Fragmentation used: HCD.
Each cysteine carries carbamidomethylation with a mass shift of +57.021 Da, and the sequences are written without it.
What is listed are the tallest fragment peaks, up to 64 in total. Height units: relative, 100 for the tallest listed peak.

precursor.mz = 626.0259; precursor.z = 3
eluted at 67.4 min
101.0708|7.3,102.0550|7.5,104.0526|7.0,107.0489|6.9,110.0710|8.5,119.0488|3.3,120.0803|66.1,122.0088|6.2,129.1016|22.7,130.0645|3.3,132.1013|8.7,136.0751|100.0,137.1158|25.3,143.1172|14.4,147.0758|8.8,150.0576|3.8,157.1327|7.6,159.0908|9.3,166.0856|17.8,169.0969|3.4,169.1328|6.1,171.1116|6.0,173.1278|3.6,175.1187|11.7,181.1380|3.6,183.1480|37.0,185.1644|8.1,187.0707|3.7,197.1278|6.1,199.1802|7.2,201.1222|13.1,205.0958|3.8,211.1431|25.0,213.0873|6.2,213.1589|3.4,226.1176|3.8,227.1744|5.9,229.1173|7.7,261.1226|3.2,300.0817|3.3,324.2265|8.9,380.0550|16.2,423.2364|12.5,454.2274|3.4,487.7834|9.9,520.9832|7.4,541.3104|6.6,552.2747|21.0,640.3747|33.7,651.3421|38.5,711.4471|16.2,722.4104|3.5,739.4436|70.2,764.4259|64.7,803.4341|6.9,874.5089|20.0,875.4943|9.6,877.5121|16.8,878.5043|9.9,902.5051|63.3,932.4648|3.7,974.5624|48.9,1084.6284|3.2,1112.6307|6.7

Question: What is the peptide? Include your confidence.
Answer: {"VVRDAVVYPILVEFTR": "99%"}

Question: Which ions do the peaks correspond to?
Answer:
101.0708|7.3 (n/a),102.0550|7.5 (imm. E),104.0526|7.0 (n/a),107.0489|6.9 (n/a),110.0710|8.5 (n/a),119.0488|3.3 (n/a),120.0803|66.1 (imm. F),122.0088|6.2 (n/a),129.1016|22.7 (n/a),130.0645|3.3 (n/a),132.1013|8.7 (n/a),136.0751|100.0 (imm. Y),137.1158|25.3 (n/a),143.1172|14.4 (AV-CO internal),147.0758|8.8 (n/a),150.0576|3.8 (n/a),157.1327|7.6 (n/a),159.0908|9.3 (n/a),166.0856|17.8 (n/a),169.0969|3.4 (n/a),169.1328|6.1 (n/a),171.1116|6.0 (AV internal),173.1278|3.6 (n/a),175.1187|11.7 (y1),181.1380|3.6 (n/a),183.1480|37.0 (PI-CO internal),185.1644|8.1 (LV-CO internal),187.0707|3.7 (DA internal),197.1278|6.1 (n/a),199.1802|7.2 (IL-CO internal),201.1222|13.1 (VE-CO internal),205.0958|3.8 (n/a),211.1431|25.0 (PI internal),213.0873|6.2 (n/a),213.1589|3.4 (LV internal),226.1176|3.8 (n/a),227.1744|5.9 (IL internal),229.1173|7.7 (VE internal),261.1226|3.2 (YP internal),300.0817|3.3 (n/a),324.2265|8.9 (PIL internal),380.0550|16.2 (n/a),423.2364|12.5 (y3),454.2274|3.4 (n/a),487.7834|9.9 (y8^2),520.9832|7.4 (n/a),541.3104|6.6 (b5),552.2747|21.0 (y4),640.3747|33.7 (b6),651.3421|38.5 (y5),711.4471|16.2 (a7),722.4104|3.5 (b7-NH3),739.4436|70.2 (b7),764.4259|64.7 (y6),803.4341|6.9 (n/a),874.5089|20.0 (a8),875.4943|9.6 (n/a),877.5121|16.8 (y7),878.5043|9.9 (n/a),902.5051|63.3 (b8),932.4648|3.7 (n/a),974.5624|48.9 (y8),1084.6284|3.2 (n/a),1112.6307|6.7 (b10)

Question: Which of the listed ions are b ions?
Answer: b5, b6, b7, b8 and b10.

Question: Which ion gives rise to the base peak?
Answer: Identity of m/z 136.0751: imm. Y - the immonium ion of tyrosine.

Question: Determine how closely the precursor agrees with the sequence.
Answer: Computed m/z 626.0279, giving -3.2 ppm error.

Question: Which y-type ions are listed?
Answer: y1, y3, y4, y5, y6, y7 and y8.